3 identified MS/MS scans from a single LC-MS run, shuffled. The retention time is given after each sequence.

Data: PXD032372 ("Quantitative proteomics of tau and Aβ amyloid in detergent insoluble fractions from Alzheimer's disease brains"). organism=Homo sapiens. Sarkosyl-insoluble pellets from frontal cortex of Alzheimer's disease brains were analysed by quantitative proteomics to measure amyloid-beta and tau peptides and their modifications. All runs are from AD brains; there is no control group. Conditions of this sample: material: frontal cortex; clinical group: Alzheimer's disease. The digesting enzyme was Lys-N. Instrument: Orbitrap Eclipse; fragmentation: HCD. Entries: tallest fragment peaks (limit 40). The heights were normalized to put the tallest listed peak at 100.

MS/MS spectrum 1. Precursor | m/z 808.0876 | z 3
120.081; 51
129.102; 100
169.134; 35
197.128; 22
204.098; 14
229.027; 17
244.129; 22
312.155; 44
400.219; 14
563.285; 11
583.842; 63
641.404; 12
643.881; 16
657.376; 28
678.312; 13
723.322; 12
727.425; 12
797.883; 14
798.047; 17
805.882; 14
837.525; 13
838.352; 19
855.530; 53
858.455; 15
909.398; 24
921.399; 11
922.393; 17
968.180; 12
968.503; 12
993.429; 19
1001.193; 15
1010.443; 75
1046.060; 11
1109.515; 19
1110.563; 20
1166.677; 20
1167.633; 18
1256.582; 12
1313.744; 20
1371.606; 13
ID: KN(deam)GVKITLPVDFVTADKFDENA
Chance of being right: 0.98
Ions assigned: 120.081 (immonium F), 169.134 (PV-CO internal), 197.128 (PV internal), 204.098 (y(2)), 244.129 (b(2)), 312.155 (PVD internal), 400.219 (b(4)), 583.842 (b(11)^2), 641.404 (b(6)), 657.376 (b(12)^2), 837.525 (b(8)-H2O), 838.352 (y(7)), 855.530 (b(8)), 909.398 (y(8)), 1010.443 (y(9)), 1109.515 (y(10)), 1166.677 (b(11)), 1256.582 (y(11)), 1313.744 (b(12)), 1371.606 (y(12))
Elution time: 91.6 minutes

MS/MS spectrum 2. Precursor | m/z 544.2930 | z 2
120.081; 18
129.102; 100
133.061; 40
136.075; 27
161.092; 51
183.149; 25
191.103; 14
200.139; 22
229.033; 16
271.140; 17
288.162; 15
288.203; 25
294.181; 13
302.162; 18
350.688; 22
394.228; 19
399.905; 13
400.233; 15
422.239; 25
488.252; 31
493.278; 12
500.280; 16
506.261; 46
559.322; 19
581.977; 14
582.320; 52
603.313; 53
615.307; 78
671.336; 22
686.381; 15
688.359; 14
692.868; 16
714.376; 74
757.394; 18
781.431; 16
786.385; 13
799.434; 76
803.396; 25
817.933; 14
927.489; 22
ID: KEFTPPVQAA
Chance of being right: 0.99
Ions assigned: 120.081 (immonium F), 161.092 (y(2)), 271.140 (y(3)-H2O), 294.181 (PPV internal), 302.162 (b(5)^2), 350.688 (b(6)^2), 422.239 (PPVQ internal), 488.252 (b(4)-H2O), 493.278 (PPVQA internal), 506.261 (b(4)), 582.320 (y(6)), 603.313 (b(5)), 781.431 (b(7)-H2O), 799.434 (b(7)), 927.489 (b(8))
Elution time: 45.8 minutes

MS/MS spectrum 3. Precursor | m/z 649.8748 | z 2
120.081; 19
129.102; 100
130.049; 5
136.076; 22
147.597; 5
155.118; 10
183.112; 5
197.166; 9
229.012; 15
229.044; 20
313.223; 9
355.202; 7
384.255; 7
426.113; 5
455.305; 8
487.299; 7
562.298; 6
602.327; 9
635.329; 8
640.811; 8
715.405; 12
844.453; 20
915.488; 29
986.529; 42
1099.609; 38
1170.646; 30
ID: KALAAELN(deam)QLRA
Chance of being right: 0.95
Ions assigned: 183.112 (b(2)-NH3), 313.223 (b(3)), 487.299 (y(4)), 602.327 (y(5)), 715.405 (y(6)), 844.453 (y(7)), 915.488 (y(8)), 986.529 (y(9)), 1099.609 (y(10)), 1170.646 (y(11))
Elution time: 56.8 minutes